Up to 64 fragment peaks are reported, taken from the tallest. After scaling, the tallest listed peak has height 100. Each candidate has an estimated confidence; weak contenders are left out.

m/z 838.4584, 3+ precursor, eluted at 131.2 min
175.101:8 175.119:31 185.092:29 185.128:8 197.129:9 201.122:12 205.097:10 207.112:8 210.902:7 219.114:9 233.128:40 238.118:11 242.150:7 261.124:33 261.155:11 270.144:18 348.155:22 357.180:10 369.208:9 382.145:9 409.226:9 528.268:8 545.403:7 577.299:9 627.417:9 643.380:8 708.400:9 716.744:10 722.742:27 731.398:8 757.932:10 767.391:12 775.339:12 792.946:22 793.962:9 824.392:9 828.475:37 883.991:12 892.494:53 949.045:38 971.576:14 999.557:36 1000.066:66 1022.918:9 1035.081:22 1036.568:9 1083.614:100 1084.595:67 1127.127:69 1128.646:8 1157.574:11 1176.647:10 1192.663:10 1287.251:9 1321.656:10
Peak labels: {"y1 +R": 175.12, "y9": 971.58, "y12 2+ +ASR": 643.38, "y15 2+ +AVE": 792.95, "y16 2+ +A": 828.48, "y17 2+ +Q": 892.49, "y18 2+ +L": 949.05, "y19 2+ +T": 999.56, "y20 2+ +A": 1035.08, "y21 2+ +P": 1083.61, "y21 3+": 722.74, "y22 2+ +S": 1127.13, "b2 +YP": 261.12, "b3 +S": 348.16, "y17-NH3 2+": 883.99, "a2": 233.13, "int PS": 185.09, "int AL": 185.13, "int TV": 201.12, "int LQ": 242.15, "int PAT": 270.14, "int SPAT": 357.18, "y19 2+ 13C": 1000.07}
First choice: YPSPATLQAAVEASRPAMITVALR (confidence 0.90)
Molecular formula: C111H185N31O33S | Error: +2.5 ppm | Explained intensity: 67% | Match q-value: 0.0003 | From protein: Thiazole synthase (thiG, Q1LS25) | Residues: 31-54 | Protein's organism: Cupriavidus metallidurans | Measured neutral mass: 2512.353 Da | Order not fixed by the main ion series: Y1-P2, A10-E12, A13-R15, P16-L23

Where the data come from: The sample comes from Cupriavidus metallidurans CH34. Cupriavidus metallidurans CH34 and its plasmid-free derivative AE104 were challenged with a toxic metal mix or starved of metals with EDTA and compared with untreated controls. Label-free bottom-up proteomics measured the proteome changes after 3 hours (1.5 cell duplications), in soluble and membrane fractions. Sample conditions: medium: Tris-buffered mineral salt medium with sodium gluconate. Digestion: trypsin. Measured on Orbitrap Exploris 480 (HCD).